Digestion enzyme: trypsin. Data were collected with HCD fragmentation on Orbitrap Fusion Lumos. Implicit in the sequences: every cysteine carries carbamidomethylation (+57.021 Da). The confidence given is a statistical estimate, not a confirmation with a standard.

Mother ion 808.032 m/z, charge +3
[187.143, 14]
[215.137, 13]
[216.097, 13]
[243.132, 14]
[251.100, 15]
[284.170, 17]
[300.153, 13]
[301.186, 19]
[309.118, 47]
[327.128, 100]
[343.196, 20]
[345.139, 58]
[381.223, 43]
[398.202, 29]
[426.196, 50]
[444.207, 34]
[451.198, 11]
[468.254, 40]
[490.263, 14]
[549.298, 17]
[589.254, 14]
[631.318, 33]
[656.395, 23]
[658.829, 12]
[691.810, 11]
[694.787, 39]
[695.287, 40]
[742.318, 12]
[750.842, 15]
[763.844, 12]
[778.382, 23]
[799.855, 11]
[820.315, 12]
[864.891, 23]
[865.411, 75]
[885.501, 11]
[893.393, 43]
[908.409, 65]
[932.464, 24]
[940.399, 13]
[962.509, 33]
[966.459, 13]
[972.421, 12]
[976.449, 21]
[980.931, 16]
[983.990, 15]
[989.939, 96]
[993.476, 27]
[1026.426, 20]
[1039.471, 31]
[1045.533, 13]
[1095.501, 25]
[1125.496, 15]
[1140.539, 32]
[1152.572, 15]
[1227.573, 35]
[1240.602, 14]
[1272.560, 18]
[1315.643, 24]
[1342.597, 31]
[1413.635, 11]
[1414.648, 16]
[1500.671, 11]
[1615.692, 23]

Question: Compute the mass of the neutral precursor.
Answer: It is 2421.074 Da, since (m/z − 1.00728) × 3 gives that value.

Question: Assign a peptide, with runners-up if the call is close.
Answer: ESQVYSLDSADSFQSFYSPHK
Reliability: almost certain, 99%

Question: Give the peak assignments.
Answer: 216.097 [int(SQ)], 251.100 [int(YS)], 284.170 [y2], 327.128 [b3-H2O], 345.139 [b3], 381.223 [y3], 426.196 [b4-H2O], 444.207 [b4], 468.254 [y4], 589.254 [b5-H2O], 631.318 [y5], 742.318 [y13-NH3^2+], 750.842 [y13^2+], 778.382 [y6], 864.891 [y15^2+], 865.411 [y7], 908.409 [y16^2+], 976.449 [y8-NH3], 980.931 [y17-H2O^2+], 989.939 [y17^2+], 993.476 [y8], 1039.471 [y18^2+], 1140.539 [y9], 1227.573 [y10], 1342.597 [y11], 1413.635 [y12], 1414.648 [y12 isotope], 1500.671 [y13], 1615.692 [y14]

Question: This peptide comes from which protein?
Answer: Syntaxin-binding protein 1 (STXBP1, P61764), residues 141 to 161.

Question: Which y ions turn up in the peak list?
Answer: y2, y3, y4, y5, y6, y7, y8, y9, y10, y11, y12, y13, y14, y15, y16, y17 and y18.